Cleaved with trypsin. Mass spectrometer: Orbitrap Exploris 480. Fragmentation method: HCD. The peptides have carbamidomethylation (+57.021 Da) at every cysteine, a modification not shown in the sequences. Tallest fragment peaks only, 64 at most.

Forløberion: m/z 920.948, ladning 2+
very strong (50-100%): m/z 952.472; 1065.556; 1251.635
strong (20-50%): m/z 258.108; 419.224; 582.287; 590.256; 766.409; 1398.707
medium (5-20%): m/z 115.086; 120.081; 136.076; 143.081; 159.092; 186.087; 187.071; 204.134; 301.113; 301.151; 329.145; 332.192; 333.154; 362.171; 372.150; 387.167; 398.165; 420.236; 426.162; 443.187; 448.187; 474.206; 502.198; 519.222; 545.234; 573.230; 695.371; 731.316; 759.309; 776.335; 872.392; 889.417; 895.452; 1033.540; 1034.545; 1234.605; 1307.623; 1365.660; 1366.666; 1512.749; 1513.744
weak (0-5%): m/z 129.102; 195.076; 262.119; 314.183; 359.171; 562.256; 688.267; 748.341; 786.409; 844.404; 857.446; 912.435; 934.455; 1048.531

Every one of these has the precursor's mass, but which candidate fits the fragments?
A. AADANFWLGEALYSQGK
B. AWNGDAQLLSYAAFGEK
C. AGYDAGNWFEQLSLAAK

Option A: AADANFWLGEALYSQGK.

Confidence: 0.99
Identified fragments: [(204.134, "y2"), (332.192, "y3"), (419.224, "y4"), (582.287, "y5"), (695.371, "y6"), (766.409, "y7"), (895.452, "y8"), (952.472, "y9"), (1065.556, "y10"), (1251.635, "y11"), (1398.707, "y12"), (1512.749, "y13"), (143.081, "b2"), (258.108, "b3"), (329.145, "b4"), (443.187, "b5"), (590.256, "b6"), (776.335, "b7"), (889.417, "b8"), (129.102, "y1-H2O"), (314.183, "y3-H2O"), (934.455, "y9-H2O"), (1048.531, "y10-NH3"), (1234.605, "y11-NH3"), (426.162, "b5-NH3"), (573.230, "b6-NH3"), (759.309, "b7-NH3"), (872.392, "b8-NH3"), (115.086, "a2"), (301.151, "a4"), (748.341, "a7"), (912.435, "parent-NH3(2+)"), (186.087, "internal AN"), (187.071, "internal AD"), (262.119, "internal NF"), (301.113, "internal DAN"), (333.154, "internal ANF"), (372.150, "internal ADAN"), (120.081, "imm F"), (136.076, "imm Y"), (159.092, "imm W"), (1513.744, "y13 13C")]